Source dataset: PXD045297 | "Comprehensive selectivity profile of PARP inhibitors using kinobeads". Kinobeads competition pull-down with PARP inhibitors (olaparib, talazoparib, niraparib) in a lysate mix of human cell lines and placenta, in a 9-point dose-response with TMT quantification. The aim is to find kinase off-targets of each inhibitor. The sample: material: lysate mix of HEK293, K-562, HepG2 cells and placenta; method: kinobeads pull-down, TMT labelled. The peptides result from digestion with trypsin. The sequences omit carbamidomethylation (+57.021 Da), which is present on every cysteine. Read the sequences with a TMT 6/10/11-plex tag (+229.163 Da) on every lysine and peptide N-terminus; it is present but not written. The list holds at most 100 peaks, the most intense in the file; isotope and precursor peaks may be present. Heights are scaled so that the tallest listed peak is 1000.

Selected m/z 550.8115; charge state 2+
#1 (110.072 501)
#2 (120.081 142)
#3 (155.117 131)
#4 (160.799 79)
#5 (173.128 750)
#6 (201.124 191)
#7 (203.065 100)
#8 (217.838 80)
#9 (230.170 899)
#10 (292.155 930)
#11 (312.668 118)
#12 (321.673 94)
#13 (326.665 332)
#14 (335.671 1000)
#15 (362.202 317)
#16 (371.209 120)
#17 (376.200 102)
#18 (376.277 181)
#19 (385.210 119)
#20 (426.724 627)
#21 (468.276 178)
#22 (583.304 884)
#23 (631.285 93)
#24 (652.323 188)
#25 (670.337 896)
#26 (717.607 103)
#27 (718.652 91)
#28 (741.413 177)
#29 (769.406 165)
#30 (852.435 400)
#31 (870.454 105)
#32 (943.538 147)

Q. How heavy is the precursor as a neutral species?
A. It comes to 1099.608 Da, via (m/z − 1.00728) × 2.

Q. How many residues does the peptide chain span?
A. 8 residues.

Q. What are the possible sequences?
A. THDSVTVL
Confidence in the match: strong

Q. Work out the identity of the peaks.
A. 110.072: Imm-H | 173.128: internal VT-CO | 201.124: internal VT | 203.065: internal DS | 230.170: cleaved tag | 326.665: b4-H2O++ | 335.671: b4++ | 376.200: b5-H2O++ | 385.210: b5++ | 426.724: b6-H2O++ | 468.276: b2 | 583.304: b3 | 652.323: b4-H2O | 670.337: b4 | 741.413: a5 | 769.406: b5 | 852.435: b6-H2O | 870.454: b6

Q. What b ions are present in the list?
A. b2, b3, b4, b5 and b6.

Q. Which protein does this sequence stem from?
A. Uridine diphosphate glucose pyrophosphatase NUDT14 (NUDT14, O95848), residues 39 to 46.

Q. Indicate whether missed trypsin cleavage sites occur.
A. None present.

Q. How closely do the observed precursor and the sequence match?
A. Expected m/z 550.8111; deviation +0.7 ppm.